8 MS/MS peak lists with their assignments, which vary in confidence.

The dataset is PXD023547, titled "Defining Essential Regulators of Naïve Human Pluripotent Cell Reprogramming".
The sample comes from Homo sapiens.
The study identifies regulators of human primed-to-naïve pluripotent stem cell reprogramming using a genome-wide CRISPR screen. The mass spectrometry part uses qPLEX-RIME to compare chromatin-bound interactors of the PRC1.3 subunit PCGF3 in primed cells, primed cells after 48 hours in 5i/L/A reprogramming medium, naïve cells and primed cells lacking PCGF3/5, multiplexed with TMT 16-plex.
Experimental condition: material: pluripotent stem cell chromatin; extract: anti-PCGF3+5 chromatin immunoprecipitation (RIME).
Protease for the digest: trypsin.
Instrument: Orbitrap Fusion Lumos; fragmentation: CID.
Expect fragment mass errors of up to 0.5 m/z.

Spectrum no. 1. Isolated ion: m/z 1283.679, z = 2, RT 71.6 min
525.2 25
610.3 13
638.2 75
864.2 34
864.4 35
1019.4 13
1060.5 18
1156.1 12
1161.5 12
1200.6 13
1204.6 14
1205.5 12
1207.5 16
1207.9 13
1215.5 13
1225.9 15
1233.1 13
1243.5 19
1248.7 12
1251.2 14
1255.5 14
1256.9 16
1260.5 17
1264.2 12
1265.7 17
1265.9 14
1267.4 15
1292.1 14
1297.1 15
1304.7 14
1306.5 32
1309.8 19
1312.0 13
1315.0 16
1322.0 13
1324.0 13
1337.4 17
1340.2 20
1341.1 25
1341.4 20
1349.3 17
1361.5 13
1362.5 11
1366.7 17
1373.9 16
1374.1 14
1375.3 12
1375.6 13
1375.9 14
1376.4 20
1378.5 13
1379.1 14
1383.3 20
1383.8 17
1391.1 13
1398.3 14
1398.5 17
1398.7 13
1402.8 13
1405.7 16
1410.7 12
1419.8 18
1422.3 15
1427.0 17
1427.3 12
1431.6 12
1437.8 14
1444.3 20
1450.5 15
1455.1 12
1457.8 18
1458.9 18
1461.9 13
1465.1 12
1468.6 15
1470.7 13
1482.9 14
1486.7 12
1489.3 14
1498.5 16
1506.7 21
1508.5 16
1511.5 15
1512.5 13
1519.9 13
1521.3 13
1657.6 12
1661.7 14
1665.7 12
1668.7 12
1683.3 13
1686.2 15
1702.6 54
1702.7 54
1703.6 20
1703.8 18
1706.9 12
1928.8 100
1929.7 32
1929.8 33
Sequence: [TMTpro]-GYLPEPVTVTWNSGTLTN[Deamidated]GVR
Est. probability: 70%
Other candidates: anything else 30%
Fragment matches: 525.2 (b2); 610.3 (a3); 638.2 (b3); 864.4 (b5); 1019.4 (y10); 1060.5 (b7); 1161.5 (b8); 1205.5 (y11); 1260.5 (b9); 1306.5 (y12); 1361.5 (b10); 1362.5 (b10 iso1); 1405.7 (y13); 1506.7 (y14); 1661.7 (b12); 1702.7 (y16); 1703.6 (y16 iso1); 1928.8 (y18); 1929.7 (y18 iso1)

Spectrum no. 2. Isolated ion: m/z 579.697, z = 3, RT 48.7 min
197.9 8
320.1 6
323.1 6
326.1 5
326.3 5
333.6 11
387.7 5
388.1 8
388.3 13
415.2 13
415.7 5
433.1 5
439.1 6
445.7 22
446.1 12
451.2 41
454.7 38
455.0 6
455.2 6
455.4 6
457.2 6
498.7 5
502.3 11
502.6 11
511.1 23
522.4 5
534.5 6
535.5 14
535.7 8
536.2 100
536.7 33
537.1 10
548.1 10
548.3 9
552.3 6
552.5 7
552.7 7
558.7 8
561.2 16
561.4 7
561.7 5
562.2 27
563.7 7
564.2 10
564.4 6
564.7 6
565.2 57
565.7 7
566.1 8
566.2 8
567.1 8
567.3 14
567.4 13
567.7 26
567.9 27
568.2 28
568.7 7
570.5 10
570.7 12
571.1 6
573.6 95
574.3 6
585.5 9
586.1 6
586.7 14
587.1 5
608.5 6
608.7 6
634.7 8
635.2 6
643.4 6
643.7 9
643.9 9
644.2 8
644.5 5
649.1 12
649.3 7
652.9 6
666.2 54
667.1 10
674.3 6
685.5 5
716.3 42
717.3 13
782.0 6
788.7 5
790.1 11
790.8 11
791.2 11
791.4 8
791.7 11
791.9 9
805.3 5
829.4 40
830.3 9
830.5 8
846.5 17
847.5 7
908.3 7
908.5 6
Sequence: [TMTpro]-QIGIIK[Glutaryl]TNK[TMTpro]
Est. probability: 90%
Fragment matches: 333.6 (y3^2); 415.2 (b5^2); 433.1 (b1); 451.2 (y1); 454.7 (y4^2); 511.1 (y5^2); 536.2 (b6^2); 565.2 (y2); 568.2 (y6^2); 573.6 (prec-H2O^3); 586.7 (b7^2); 634.7 (b8-H2O^2); 643.9 (b8^2 or y8-H2O^2); 649.3 (y3-NH3); 652.9 (y8^2); 666.2 (y3); 667.1 (y3 iso1); 716.3 (b4); 717.3 (b4 iso1); 829.4 (b5); 830.3 (b5 iso1); 908.5 (y4)

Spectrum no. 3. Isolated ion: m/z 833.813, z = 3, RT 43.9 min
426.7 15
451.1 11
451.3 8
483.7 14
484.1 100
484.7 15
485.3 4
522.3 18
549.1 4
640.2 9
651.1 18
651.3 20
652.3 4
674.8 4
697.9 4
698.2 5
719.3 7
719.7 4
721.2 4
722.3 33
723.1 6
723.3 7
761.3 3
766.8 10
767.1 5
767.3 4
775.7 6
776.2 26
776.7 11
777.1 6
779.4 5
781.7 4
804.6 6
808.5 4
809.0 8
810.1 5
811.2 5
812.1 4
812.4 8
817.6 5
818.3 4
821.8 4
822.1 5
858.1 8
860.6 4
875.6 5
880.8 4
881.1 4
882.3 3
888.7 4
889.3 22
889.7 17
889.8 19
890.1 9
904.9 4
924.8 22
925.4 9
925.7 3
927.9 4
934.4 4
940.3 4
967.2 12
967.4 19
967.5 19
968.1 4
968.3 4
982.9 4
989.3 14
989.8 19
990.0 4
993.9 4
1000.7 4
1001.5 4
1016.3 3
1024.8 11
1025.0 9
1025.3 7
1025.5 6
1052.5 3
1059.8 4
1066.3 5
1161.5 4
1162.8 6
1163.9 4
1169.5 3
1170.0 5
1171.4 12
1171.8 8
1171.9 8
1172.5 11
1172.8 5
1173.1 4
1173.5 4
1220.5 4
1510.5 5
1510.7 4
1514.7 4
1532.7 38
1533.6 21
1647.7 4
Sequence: [TMTpro]-K[TMTpro]DDPSQSANLLAEAK[TMTpro]
Est. probability: 99%
Fragment matches: 426.7 (b2^2); 451.1 (y1); 484.1 (b3^2); 522.3 (y2); 640.2 (b6^2); 651.3 (y3); 652.3 (y3 iso1); 719.3 (b8^2); 722.3 (y4); 723.1 (y4 iso1); 766.8 (y12^2); 776.2 (b9^2); 818.3 (y5-NH3); 889.3 (b11^2); 924.8 (b12^2); 967.5 (b3); 989.8 (b13^2); 1024.8 (b14^2); 1220.5 (y9); 1514.7 (y12-H2O); 1532.7 (y12); 1533.6 (y12 iso1); 1647.7 (y13)

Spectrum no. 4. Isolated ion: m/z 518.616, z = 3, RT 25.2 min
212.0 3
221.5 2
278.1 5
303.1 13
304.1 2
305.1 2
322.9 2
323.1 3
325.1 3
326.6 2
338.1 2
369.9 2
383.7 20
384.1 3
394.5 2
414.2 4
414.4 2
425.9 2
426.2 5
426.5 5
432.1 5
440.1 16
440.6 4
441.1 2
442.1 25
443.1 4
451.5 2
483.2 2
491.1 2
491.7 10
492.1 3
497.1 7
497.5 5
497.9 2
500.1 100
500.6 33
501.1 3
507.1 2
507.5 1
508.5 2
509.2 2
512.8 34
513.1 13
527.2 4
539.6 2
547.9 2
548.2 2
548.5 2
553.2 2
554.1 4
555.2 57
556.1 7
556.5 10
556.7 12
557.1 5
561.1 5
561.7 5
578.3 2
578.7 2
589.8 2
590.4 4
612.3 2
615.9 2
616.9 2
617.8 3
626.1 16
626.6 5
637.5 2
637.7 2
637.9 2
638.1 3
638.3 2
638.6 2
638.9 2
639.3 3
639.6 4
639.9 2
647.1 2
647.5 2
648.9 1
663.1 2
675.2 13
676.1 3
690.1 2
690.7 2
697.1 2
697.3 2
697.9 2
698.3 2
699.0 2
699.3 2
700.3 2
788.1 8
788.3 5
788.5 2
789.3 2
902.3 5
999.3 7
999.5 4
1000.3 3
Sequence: [TMTpro]-HLPNLNEEQR
Est. probability: 99%
Fragment matches: 303.1 (y2); 338.1 (y5^2); 383.7 (b4^2); 432.1 (y3); 440.1 (b5^2); 442.1 (b1); 443.1 (b1 iso1); 491.7 (y8-NH3^2 or y8-H2O^2); 500.1 (y8^2); 512.8 (prec-H2O^3); 527.2 (a2); 555.2 (b2); 556.1 (b2 iso1); 556.7 (y9^2); 561.1 (y4); 561.7 (b7^2); 626.1 (b8^2); 675.2 (y5); 676.1 (y5 iso1); 788.3 (y6); 902.3 (y7)

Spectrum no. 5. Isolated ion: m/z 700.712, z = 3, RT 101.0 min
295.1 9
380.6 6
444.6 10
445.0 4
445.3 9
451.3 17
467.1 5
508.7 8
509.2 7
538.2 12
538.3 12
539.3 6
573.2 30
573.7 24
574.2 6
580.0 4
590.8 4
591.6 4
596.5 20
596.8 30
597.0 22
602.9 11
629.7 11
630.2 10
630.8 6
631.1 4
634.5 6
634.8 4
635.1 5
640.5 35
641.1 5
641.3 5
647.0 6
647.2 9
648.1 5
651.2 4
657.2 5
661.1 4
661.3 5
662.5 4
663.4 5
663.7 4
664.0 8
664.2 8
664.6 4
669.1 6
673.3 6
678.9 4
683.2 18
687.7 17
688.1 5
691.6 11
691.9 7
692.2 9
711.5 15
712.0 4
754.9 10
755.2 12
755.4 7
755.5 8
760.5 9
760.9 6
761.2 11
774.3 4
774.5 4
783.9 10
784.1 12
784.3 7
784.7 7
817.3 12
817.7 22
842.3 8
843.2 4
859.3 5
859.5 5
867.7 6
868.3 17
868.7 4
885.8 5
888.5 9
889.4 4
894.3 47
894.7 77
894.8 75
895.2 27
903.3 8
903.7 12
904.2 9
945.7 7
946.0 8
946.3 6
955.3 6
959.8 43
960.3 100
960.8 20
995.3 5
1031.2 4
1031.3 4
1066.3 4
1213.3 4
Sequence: [TMTpro]-LDNLQQEIDFLTALY
Est. probability: 90%
Fragment matches: 295.1 (y2); 467.1 (y4); 573.2 (b7^2); 629.7 (b8^2); 647.2 (b3); 648.1 (b3 iso1); 687.7 (b9^2); 760.5 (b4); 761.2 (b10^2); 817.7 (b11^2); 868.3 (b12^2); 888.5 (b5); 889.4 (b5 iso1); 894.7 (b13-H2O^2); 903.7 (b13^2); 960.3 (b14^2)

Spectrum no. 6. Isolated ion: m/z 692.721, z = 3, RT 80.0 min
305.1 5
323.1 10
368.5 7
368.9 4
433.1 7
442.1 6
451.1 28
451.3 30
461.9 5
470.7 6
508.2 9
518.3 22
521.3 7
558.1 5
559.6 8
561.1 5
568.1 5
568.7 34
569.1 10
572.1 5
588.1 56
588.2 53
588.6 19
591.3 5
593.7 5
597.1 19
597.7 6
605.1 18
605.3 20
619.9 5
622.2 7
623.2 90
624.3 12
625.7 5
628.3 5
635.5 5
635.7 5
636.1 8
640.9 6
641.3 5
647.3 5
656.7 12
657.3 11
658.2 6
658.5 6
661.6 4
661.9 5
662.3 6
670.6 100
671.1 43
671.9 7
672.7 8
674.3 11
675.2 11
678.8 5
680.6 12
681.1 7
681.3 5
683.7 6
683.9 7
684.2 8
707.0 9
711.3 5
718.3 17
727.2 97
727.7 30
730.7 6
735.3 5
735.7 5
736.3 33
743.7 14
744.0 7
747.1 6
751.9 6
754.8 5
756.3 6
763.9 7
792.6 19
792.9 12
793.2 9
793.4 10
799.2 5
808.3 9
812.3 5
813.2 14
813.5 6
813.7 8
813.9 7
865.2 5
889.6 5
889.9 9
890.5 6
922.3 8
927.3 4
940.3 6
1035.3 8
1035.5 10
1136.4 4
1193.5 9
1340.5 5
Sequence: [TMTpro]-MMQINLTGFLN[Deamidated]GK[TMTpro]
Est. probability: 98%
Fragment matches: 451.3 (y1); 470.7 (y6^2); 508.2 (y2); 518.3 (b6^2); 521.3 (y7^2); 559.6 (b7-H2O^2); 568.7 (b7^2); 588.1 (b8-H2O^2); 597.1 (b8^2); 605.3 (y3-H2O); 623.2 (y3); 624.3 (y3 iso1); 670.6 (b9^2); 718.3 (y4-H2O or b10-H2O^2); 727.2 (b10^2); 736.3 (y4); 808.3 (b4); 813.2 (b12^2); 922.3 (b5); 940.3 (y6); 1035.5 (b6); 1136.4 (b7); 1193.5 (b8); 1340.5 (b9)

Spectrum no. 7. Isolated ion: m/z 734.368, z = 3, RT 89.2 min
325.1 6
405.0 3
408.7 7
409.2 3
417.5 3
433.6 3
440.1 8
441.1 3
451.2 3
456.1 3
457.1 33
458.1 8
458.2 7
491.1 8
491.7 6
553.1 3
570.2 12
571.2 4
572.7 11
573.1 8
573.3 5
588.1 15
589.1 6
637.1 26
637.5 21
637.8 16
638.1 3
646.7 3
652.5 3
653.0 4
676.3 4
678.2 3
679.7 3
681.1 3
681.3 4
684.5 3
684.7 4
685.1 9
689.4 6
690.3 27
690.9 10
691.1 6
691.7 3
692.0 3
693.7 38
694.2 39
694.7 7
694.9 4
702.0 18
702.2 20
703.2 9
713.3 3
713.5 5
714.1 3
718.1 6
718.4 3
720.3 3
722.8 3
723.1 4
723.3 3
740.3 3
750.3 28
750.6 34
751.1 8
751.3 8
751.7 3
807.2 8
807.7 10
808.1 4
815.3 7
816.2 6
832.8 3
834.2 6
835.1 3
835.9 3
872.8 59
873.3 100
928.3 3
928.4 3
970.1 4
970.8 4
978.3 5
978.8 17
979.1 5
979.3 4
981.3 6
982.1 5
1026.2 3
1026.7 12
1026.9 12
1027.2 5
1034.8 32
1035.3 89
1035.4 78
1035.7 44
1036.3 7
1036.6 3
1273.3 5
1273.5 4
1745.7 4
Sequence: [TMTpro]-DQQSAFYEILNMPNLN
Est. probability: 90%
Fragment matches: 440.1 (y4-NH3); 441.1 (y4-NH3 iso1); 457.1 (y4); 458.1 (y4 iso1); 570.2 (y5-H2O); 572.7 (b7^2); 588.1 (y5); 589.1 (y5 iso1); 637.1 (b8^2); 676.3 (b3); 685.1 (y6-NH3 or b9-H2O^2); 694.2 (b9^2); 702.2 (y6); 703.2 (y6 iso1); 750.6 (b10^2); 807.7 (b11^2); 815.3 (y7); 834.2 (b5); 835.1 (b5 iso1); 873.3 (b12^2); 928.3 (y8); 978.8 (b14^2); 981.3 (b6); 1035.3 (b15^2); 1273.3 (b8)

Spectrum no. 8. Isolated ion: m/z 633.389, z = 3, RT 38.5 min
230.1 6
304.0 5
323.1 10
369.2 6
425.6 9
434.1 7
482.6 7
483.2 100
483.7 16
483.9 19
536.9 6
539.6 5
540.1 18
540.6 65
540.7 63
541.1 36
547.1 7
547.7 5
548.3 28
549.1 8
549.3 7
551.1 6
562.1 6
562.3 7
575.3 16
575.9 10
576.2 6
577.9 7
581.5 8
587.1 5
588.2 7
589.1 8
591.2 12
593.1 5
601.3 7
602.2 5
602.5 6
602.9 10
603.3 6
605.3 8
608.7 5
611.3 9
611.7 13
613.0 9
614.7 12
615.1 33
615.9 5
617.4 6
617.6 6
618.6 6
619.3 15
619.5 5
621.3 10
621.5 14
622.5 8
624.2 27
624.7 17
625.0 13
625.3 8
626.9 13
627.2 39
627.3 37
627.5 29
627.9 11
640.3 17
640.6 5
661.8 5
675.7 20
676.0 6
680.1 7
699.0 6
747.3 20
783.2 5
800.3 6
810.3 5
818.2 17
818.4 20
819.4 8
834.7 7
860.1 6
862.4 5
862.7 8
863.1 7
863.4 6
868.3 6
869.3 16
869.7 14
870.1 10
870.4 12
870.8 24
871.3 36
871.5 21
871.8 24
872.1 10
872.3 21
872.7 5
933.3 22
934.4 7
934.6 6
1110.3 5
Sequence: [TMTpro]-K[TMTpro]LN[Deamidated]DAQAPK[TMTpro]
Est. probability: 95%
Fragment matches: 425.6 (b2^2); 434.1 (y1-NH3); 483.2 (b3^2); 540.6 (b4^2); 548.3 (y2); 549.1 (y2 iso1); 601.3 (y3-H2O); 619.3 (y3); 627.2 (prec-H2O^3); 640.3 (b6^2); 675.7 (b7^2); 747.3 (y4); 818.4 (y5); 819.4 (y5 iso1); 933.3 (y6); 934.4 (y6 iso1)